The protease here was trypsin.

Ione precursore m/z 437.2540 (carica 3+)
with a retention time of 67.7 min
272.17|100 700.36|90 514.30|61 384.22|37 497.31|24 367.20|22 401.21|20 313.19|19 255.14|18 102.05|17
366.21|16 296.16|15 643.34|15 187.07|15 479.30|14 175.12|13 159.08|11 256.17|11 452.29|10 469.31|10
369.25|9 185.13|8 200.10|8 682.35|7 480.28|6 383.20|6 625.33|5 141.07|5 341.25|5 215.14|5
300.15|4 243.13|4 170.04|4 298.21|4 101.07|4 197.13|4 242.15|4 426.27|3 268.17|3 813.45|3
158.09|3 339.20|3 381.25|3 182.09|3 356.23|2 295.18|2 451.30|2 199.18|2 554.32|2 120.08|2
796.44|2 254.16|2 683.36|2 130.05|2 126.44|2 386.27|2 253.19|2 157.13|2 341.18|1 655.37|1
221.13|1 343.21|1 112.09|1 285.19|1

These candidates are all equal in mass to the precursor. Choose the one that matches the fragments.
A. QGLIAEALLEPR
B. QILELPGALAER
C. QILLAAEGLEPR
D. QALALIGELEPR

Choice D (QALALIGELEPR). b and y ion matches: 5 for A, 2 for B, 6 for C and 11 for D.

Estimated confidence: 0.99
Peak labels:
  272.17 y2
  700.36 y6
  514.30 y4
  384.22 b4
  497.31 b5
  367.20 b4-NH3
  401.21 y3
  313.19 b3
  255.14 y2-NH3
  102.05 imm(E)
  366.21 b4-H2O
  296.16 b3-NH3
  643.34 y5
  187.07 internal-GE
  479.30 b5-H2O
  175.12 y1
  159.08 internal-GE-CO
  256.17 internal-ALA
  469.31 a5
  369.25 internal-ALAL
  185.13 internal-AL
  200.10 b2
  682.35 y6-H2O
  480.28 b5-NH3
  383.20 y3-H2O
  625.33 y5-H2O
  215.14 internal-EL-CO
  300.15 internal-IGE
  243.13 internal-EL
  298.21 internal-LAL
  101.07 a1
  813.45 y7
  158.09 y1-NH3
  182.09 b2-H2O
  356.23 a4
  295.18 b3-H2O
  254.16 y2-H2O
  157.13 internal-AL-CO
  112.09 imm(R-NH3)
  285.19 a3